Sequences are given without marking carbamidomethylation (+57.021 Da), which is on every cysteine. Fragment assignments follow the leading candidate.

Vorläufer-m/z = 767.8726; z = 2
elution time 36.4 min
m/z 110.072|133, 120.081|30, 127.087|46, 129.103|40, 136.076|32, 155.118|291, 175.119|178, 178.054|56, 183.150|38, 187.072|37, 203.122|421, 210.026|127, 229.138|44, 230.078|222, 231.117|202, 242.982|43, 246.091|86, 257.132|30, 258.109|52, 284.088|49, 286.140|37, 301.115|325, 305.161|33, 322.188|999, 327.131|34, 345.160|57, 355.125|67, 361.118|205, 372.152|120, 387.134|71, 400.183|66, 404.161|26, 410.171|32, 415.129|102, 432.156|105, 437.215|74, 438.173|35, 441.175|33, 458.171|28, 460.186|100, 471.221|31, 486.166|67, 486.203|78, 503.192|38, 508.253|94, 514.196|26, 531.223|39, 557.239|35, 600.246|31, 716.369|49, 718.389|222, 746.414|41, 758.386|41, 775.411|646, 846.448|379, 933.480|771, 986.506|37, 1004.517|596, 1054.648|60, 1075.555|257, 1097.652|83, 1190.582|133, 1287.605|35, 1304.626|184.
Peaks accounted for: y1 175.119; y2 322.188; y3 437.215; y4 508.253; y6 718.389; y7 775.411; y8 846.448; y9 933.480; y10 1004.517; y11 1075.555; y12 1190.582; y13 1304.626; b2 231.117; b3 345.160; b4 460.186; b5 531.223; y2-NH3 305.161; y7-NH3 758.386; y10-H2O 986.506; y13-NH3 1287.605; b5-NH3 514.196; a2 203.122; internal DA 187.072; internal ND 230.078; internal MN 246.091; internal DAA 258.109; internal NDA 301.115; internal MND 361.118; internal NDAA 372.152; internal MNDA 432.156; immonium F 120.081
Interpretation: VMNDAASAGPIADFR
Estimated confidence: 99%
Other possibilities: none
Share of listed intensity explained: 77%
Bonds covered: 12 of 14
Protein match: PEP-CTERM protein-sorting domain-containing protein (NITINOP_3193, A0A0S4KVL6)
Protein positions: 96-110
Protein's organism: Candidatus Nitrospira
Residues whose order the peaks leave open: V1-M2, P10-I11

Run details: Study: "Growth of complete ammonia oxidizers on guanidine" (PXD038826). Sample source (organism): Candidatus Nitrospira inopinata. Digestion: trypsin. The fragmentation method was HCD, and the measurements were made on Q Exactive HF.